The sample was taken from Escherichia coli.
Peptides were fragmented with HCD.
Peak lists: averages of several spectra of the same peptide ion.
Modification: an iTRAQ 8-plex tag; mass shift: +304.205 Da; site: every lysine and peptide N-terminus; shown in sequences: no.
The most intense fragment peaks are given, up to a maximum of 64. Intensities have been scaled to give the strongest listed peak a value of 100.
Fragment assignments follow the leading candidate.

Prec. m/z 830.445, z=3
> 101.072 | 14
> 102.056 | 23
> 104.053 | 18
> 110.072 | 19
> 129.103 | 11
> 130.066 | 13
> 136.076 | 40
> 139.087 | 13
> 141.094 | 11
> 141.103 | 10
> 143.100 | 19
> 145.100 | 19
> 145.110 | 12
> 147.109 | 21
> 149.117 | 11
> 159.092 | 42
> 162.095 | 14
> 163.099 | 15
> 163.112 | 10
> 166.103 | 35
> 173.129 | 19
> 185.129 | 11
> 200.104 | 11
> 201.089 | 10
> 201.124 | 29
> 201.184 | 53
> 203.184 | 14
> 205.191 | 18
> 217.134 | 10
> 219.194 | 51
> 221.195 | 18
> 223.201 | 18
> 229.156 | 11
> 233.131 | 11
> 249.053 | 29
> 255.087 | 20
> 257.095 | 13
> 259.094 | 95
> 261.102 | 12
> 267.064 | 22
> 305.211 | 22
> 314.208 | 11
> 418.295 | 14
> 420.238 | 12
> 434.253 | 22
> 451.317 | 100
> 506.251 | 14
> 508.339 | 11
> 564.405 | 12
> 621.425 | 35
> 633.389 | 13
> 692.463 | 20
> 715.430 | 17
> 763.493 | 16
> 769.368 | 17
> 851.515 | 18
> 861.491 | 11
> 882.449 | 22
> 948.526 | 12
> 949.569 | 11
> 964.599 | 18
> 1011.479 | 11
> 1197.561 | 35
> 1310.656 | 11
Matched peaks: y1 +K (451.317) | y2 +I (564.405) | y3 +G (621.425) | y4 +A (692.463) | y5 +A (763.493) | y6 +W (949.569) | b1 +D (420.238) | b4 +GEY (769.368) | b5 +I (882.449) | b6 +E (1011.479) | b8 +AD (1197.561) | b9 +L (1310.656) | AAG internal (200.104) | E immonium (102.056) | M immonium (104.053) | Y immonium (136.076) | W immonium (159.092) | tag ion (305.211)
Candidates: {"DGEYIEADLMVWAAGIK": 0.99}
Monoisotopic mass: 2488.3133 Da
Explained intensity: 34%
Taxon: Escherichia coli